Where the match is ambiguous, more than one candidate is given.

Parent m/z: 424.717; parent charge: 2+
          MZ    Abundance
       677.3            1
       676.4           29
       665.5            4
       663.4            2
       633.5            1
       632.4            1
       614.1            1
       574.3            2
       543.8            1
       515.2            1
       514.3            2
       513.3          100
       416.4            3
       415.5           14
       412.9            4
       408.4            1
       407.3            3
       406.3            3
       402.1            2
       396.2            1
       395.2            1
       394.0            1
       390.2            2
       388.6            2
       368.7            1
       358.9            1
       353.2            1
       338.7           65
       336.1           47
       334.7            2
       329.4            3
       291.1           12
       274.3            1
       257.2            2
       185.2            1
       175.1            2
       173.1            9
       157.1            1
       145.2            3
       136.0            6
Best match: TAYPSPGR (99%)
Chemical formula: C37H57N11O12 | Theoretical neutral mass: 847.4188 Da | Intensity explained: 82% | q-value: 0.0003 | Precursor neutral mass: 847.419 Da | Residues the ladder does not order: T1-A2, P4-R8
Peak labels:
m/z 513.3: y5
m/z 338.7: y6^2+
m/z 336.1: b3
m/z 676.4: y6
m/z 415.5: p-18^2+
m/z 173.1: b2
m/z 136.0: imm(Y)
m/z 145.2: a2
m/z 257.2: y5^2+
m/z 514.3: y5 iso1
m/z 677.3: y6 iso1

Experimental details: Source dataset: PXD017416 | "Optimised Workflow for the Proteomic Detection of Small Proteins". The sample was sourced from Bacillus subtilis subsp. subtilis str. 168. Sample details: strain: 168 trp+; material: cells; extract: trypsin digest; method: LTQ Orbitrap Elite, CID. The peptides result from digestion with trypsin. Fragmentation was carried out by CID. Fragments were measured at unit resolution, so match them within 0.5 m/z.